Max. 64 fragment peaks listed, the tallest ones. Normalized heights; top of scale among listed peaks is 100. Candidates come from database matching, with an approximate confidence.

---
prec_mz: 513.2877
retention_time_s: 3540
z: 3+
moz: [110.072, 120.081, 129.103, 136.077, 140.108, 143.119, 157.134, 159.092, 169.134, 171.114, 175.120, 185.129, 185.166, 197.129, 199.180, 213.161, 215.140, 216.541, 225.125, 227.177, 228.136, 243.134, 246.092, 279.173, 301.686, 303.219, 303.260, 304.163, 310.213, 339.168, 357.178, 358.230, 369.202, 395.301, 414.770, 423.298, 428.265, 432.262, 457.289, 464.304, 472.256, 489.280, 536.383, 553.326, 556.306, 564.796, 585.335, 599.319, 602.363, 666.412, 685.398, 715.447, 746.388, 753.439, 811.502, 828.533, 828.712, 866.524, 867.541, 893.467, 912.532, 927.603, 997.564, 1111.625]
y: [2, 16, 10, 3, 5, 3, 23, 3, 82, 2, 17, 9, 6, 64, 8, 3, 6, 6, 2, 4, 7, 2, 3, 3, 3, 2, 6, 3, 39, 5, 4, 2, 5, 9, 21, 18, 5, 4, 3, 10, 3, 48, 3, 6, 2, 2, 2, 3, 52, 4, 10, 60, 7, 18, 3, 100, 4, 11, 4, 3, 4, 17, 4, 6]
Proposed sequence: ALELNMLSLK(prop)GHR, weak, 40%
Neutral mass: 1536.841 Da
Annotation:
175.120	y1
369.202	y3
553.326	y4
666.412	y5
753.439	y6
866.524	y7
997.564	y8
556.306	y9++
185.129	b2
585.335	b10++
157.134	a2
110.072	immonium H

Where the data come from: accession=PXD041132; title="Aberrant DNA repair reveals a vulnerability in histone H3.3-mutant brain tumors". The material is from Homo sapiens. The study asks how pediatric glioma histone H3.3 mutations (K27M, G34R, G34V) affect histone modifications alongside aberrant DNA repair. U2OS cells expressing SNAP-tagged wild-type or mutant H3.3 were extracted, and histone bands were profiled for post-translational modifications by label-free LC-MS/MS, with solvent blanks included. The sample: strain: U2OS; material: cells (histone gel bands from total extract). Proteins were proteolysed with trypsin. MS instrument: Q Exactive HF | fragmentation: HCD.